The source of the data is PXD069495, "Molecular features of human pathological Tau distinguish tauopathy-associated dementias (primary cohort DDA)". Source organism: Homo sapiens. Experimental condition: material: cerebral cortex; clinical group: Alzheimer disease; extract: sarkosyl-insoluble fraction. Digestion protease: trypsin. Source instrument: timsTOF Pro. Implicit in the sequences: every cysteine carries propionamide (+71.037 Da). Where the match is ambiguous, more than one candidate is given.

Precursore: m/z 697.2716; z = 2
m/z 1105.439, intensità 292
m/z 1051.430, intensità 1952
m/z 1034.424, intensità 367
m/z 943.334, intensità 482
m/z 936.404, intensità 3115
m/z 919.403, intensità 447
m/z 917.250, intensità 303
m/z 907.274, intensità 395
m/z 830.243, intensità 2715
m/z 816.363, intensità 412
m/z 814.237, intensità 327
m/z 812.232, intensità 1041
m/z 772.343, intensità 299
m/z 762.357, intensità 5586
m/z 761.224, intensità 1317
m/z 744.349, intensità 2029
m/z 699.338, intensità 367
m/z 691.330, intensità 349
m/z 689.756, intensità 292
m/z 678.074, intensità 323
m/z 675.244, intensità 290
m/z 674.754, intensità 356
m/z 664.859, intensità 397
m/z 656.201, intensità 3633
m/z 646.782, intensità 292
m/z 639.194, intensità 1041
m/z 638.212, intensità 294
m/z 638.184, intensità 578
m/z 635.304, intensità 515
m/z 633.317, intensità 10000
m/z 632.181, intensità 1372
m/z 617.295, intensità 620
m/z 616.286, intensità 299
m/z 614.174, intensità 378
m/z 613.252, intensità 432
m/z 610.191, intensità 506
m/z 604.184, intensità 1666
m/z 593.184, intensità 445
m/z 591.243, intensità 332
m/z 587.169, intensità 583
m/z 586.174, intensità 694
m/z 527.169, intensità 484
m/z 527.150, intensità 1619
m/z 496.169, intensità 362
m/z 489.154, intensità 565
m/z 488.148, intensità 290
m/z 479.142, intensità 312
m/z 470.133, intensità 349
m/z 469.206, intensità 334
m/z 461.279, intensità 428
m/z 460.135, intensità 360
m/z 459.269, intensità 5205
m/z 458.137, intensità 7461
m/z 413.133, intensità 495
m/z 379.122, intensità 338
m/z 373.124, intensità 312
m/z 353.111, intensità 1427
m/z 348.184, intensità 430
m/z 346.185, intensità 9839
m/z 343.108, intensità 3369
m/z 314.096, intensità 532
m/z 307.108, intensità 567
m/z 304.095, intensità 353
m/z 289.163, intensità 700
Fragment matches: 289.16 y3, 346.19 y4, 459.27 y5, 633.32 y6, 762.36 y7, 936.40 y8, 1051.43 y9, 343.11 b3, 458.14 b4, 632.18 b5, 761.22 b6, 616.29 y6-NH3, 744.35 y7-H2O, 614.17 b5-H2O, 604.18 a5, 304.10 int CE
Shortlist:
- (pyro)-QGCDCECLGGGR: confident, 99%
Elemental formula: C52H84N18O21S3; Theoretical neutral mass: 1392.5221 Da; Precursor error: +4.7 ppm; Backbone bonds with an ion: 7 of 11; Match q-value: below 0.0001; Protein: 14 kDa phosphohistidine phosphatase (PHPT1, Q9NRX4); Location: 67-78